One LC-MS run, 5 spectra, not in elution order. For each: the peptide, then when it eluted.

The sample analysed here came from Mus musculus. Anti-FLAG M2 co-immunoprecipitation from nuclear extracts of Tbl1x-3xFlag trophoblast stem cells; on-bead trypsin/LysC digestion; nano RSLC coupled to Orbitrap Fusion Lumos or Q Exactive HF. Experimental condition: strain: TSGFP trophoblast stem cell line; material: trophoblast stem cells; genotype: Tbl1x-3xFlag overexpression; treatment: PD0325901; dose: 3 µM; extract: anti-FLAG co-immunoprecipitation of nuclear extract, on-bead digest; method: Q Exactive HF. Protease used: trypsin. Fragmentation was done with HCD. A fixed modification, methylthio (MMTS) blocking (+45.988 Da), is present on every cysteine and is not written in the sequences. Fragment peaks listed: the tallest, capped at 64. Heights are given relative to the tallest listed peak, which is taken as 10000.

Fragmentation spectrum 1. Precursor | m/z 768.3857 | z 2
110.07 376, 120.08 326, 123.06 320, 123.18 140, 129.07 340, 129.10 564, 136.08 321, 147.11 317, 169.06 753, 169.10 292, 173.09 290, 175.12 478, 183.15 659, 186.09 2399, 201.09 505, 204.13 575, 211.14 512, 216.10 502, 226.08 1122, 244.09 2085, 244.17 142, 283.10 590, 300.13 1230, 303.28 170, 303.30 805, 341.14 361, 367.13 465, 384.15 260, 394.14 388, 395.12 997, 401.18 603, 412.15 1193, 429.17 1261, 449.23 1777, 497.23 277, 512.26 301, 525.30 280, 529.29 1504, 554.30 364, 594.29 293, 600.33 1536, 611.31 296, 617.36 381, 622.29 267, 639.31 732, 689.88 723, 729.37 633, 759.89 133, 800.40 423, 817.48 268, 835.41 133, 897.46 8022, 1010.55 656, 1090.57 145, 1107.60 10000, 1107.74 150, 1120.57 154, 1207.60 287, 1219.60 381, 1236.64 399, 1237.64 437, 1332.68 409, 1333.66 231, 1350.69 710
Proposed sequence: GQNEPLPAEAPWAR
Confidence: 0.99
Assignments:
- 169.06: b(2)-NH3
- 169.10: internal PA
- 173.09: internal AE-CO
- 175.12: y(1)
- 183.15: internal PL-CO
- 186.09: b(2)
- 201.09: internal AE
- 211.14: internal PL
- 216.10: internal NE-CO
- 226.08: internal NE-H2O
- 244.09: internal NE
- 283.10: b(3)-NH3
- 300.13: b(3)
- 341.14: internal NEP
- 401.18: a(4)
- 412.15: b(4)-NH3
- 429.17: b(4)
- 449.23: y(8)²⁺
- 512.26: y(4)-NH3
- 529.29: y(4)
- 554.30: y(10)²⁺
- 600.33: y(5)
- 611.31: a(6)
- 622.29: b(6)-NH3
- 639.31: b(6)
- 729.37: y(6)
- 800.40: y(7)
- 897.46: y(8)
- 1010.55: y(9)
- 1090.57: y(10)-NH3
- 1107.60: y(10)
- 1236.64: y(11)
- 1237.64: y(11)+i
- 1332.68: y(12)-H2O
- 1333.66: y(12)-NH3
- 1350.69: y(12)
Elution time: 106.7 minutes

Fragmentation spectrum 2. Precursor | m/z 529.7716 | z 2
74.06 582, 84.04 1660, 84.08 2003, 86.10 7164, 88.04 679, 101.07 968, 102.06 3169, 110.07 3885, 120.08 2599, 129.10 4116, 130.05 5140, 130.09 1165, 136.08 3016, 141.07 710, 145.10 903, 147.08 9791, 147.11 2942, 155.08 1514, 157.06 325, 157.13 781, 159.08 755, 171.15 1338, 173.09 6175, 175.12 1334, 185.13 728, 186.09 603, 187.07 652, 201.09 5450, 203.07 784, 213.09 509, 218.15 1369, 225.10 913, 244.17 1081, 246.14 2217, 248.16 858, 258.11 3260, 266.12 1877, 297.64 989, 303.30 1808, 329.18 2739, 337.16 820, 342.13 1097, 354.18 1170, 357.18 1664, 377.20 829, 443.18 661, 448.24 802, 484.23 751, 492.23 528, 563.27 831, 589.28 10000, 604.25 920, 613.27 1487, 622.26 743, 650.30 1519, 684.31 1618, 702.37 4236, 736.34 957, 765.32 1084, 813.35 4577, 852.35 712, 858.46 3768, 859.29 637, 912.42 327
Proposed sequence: AEGVIPDETK
Confidence: 0.99
Assignments:
- 74.06: immonium T
- 84.04: immonium E-H2O
- 84.08: immonium K-NH3
- 86.10: immonium L/I
- 88.04: immonium D
- 102.06: immonium E
- 129.10: y(1)-H2O
- 130.09: y(1)-NH3
- 147.11: y(1)
- 173.09: a(2)
- 201.09: b(2)
- 248.16: y(2)
- 258.11: b(3)
- 329.18: a(4)
- 342.13: internal PDE
- 357.18: b(4)
- 377.20: y(3)
- 443.18: internal PDET
- 492.23: y(4)
- 589.28: y(5)
- 702.37: y(6)
- 858.46: y(8)
Elution time: 55.6 minutes

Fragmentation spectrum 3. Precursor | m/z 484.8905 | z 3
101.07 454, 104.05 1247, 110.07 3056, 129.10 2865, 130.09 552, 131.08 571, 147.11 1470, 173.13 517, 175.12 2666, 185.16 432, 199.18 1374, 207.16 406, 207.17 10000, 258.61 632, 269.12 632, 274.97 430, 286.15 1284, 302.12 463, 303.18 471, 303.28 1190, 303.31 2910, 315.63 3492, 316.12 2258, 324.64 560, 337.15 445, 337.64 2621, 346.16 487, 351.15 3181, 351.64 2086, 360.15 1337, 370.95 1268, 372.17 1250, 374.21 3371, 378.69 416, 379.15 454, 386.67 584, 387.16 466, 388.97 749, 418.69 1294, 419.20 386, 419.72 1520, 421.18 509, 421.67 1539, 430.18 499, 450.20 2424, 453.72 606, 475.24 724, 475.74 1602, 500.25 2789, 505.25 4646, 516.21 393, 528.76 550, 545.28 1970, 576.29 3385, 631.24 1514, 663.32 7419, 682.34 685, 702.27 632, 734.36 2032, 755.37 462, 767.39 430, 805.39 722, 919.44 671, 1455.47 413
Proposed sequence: QMHHNAASAMAQR
Confidence: 0.99
Assignments:
- 101.07: a(1)
- 104.05: immonium M
- 110.07: immonium H
- 175.12: y(1)
- 258.61: b(4)-H2O²⁺
- 286.15: y(2)-NH3
- 303.18: y(2)
- 315.63: b(5)-H2O²⁺
- 316.12: b(5)-NH3²⁺
- 324.64: b(5)²⁺
- 351.15: b(6)-H2O²⁺
- 351.64: b(6)-NH3²⁺
- 360.15: b(6)²⁺
- 374.21: y(3)
- 379.15: b(3)-H2O
- 386.67: b(7)-H2O²⁺
- 387.16: b(7)-NH3²⁺
- 430.18: b(8)-H2O²⁺
- 505.25: y(4)
- 516.21: b(4)-H2O
- 528.76: y(10)²⁺
- 576.29: y(5)
- 631.24: b(5)-NH3
- 663.32: y(6)
- 702.27: b(6)-NH3
- 734.36: y(7)
- 805.39: y(8)
- 919.44: y(9)
Elution time: 18.0 minutes

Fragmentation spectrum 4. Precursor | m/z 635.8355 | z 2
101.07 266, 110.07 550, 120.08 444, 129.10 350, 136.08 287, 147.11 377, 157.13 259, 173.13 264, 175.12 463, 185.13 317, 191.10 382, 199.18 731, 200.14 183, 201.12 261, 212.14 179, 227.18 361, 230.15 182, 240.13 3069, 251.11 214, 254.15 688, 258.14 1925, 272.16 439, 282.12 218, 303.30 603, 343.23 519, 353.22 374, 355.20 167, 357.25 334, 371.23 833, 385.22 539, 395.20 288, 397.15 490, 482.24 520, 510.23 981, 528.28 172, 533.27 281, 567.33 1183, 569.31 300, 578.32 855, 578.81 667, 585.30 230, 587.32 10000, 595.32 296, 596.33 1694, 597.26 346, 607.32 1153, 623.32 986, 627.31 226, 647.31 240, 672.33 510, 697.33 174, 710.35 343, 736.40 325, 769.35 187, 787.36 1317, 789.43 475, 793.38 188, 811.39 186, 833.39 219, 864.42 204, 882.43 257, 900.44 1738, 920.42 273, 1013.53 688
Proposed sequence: GSIILDSGHLSTA
Confidence: 0.99
Assignments:
- 110.07: immonium H
- 191.10: y(2)
- 230.15: a(3)
- 240.13: b(3)-H2O
- 258.14: b(3)
- 282.12: internal SGH
- 343.23: a(4)
- 353.22: b(4)-H2O
- 371.23: b(4)
- 395.20: internal SGHL
- 397.15: internal DSGH
- 528.28: y(5)
- 585.30: y(6)
- 607.32: y(12)²⁺
- 672.33: y(7)
- 769.35: y(8)-H2O
- 787.36: y(8)
- 882.43: y(9)-H2O
- 900.44: y(9)
- 1013.53: y(10)
Elution time: 98.7 minutes

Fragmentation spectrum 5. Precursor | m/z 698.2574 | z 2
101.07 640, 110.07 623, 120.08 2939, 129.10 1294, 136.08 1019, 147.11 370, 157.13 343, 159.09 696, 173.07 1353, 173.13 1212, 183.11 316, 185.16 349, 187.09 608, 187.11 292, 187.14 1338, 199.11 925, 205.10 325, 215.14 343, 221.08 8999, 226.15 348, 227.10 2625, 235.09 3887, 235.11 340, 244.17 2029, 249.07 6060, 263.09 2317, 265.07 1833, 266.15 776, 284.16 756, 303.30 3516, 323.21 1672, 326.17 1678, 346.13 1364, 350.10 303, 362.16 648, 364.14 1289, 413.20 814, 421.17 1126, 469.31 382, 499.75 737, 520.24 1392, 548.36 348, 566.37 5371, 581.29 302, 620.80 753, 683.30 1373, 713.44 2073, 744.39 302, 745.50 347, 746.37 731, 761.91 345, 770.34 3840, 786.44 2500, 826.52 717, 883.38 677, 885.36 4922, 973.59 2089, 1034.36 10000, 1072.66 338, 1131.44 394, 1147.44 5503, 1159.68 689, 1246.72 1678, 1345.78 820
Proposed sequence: CVICDSYVRPC
Confidence: 0.99
Assignments:
- 136.08: immonium Y
- 221.08: a(2)
- 235.09: internal IC-CO
- 249.07: b(2)
- 263.09: internal IC
- 265.07: y(2)
- 362.16: b(3)
- 421.17: y(3)
- 520.24: y(4)
- 683.30: y(5)
- 770.34: y(6)
- 885.36: y(7)
- 1034.36: y(8)
- 1131.44: b(9)
- 1147.44: y(9)
Elution time: 156.7 minutes